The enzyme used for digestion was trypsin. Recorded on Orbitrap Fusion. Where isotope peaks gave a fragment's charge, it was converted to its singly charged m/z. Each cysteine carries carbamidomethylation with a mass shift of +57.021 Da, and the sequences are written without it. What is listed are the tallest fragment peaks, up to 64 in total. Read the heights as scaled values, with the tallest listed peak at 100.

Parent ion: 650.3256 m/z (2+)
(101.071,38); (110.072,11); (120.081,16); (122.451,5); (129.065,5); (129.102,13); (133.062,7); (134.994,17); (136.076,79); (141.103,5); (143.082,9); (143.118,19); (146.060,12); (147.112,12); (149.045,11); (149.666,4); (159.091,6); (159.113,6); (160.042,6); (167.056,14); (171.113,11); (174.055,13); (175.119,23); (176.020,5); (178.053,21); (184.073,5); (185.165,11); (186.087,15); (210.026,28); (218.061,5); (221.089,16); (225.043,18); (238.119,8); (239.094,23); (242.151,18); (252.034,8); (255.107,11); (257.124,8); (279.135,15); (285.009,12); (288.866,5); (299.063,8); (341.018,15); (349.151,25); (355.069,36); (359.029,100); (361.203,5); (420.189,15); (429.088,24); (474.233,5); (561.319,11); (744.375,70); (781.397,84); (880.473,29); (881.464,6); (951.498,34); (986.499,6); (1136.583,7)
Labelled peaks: 175.119 = y1+ +R; 561.319 = y4+ +SWL; 781.397 = y6+ +GY; 880.473 = y7+ +V; 951.498 = y8+ +A; 1136.583 = y10+ +GQ; 221.089 = b2+ +YG; 349.151 = b3+ +Q; 420.189 = b4+ +A; 257.124 = internal GQA; 101.071 = imm Q; 136.076 = imm Y; 159.091 = imm W
Best match: YGQAVGYSWLR
Confidence in the match: confident
Other possibilities: -
Molecular formula: C61H86N16O16
Calculated monoisotopic mass: 1298.6408 Da
Precursor mass error: -3.2 ppm
Intensity explained: 36%
Backbone bonds with an ion: 7 of 10
Observed mass: 1298.637 Da
Order taken from the database: G6-Y7, S8-L10